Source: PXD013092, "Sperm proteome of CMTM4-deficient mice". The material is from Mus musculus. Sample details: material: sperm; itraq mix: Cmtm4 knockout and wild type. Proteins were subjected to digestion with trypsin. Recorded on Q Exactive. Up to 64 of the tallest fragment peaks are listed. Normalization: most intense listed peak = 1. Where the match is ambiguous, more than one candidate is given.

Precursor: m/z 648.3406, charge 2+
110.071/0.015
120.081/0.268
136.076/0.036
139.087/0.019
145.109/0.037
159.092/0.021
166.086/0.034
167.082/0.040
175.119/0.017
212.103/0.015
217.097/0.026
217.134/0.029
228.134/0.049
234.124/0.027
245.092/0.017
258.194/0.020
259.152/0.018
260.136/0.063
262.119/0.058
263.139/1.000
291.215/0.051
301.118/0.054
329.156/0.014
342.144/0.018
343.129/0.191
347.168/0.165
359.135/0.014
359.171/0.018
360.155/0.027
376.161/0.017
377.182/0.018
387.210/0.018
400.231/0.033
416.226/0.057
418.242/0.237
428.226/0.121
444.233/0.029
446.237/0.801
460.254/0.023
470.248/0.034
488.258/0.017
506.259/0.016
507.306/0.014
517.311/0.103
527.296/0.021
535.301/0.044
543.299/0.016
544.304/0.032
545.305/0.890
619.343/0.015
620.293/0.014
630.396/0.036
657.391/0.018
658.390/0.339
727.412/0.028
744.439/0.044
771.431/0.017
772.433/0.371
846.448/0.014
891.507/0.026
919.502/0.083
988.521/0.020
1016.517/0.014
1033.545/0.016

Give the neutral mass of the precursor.
Neutral mass: 1294.667 Da; formula: (m/z − 1.00728) × 2.

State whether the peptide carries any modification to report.
Yes. To be listed: an iTRAQ 4-plex tag on the N-terminus.

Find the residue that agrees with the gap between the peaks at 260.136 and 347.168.
The residue matching the gap of 87.032 is serine (S), residue mass 87.032.

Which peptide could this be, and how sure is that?
1. [+144.1021]-DSVVLNFNPF, secure

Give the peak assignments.
120.081 -> Imm-F | 145.109 -> cleaved tag | 166.086 -> y1 | 212.103 -> NP internal | 228.134 -> LN internal | 234.124 -> NF-CO internal | 260.136 -> b1 | 262.119 -> NF internal | 263.139 -> y2 | 329.156 -> b2-H2O | 347.168 -> b2 | 359.171 -> y3-H2O | 360.155 -> y3-NH3 | 376.161 -> NFN internal | 377.182 -> y3 | 418.242 -> a3 | 428.226 -> b3-H2O | 446.237 -> b3 | 517.311 -> a4 | 527.296 -> b4-H2O | 545.305 -> b4 | 630.396 -> a5 | 658.390 -> b5 | 744.439 -> a6 | 772.433 -> b6 | 891.507 -> a7 | 919.502 -> b7 | 1016.517 -> b8-NH3 | 1033.545 -> b8

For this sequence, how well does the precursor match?
The expected m/z is 648.3412, making the error -1.0 ppm.

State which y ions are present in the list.
y1, y2 and y3.

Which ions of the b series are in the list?
b1, b2, b3, b4, b5, b6, b7 and b8.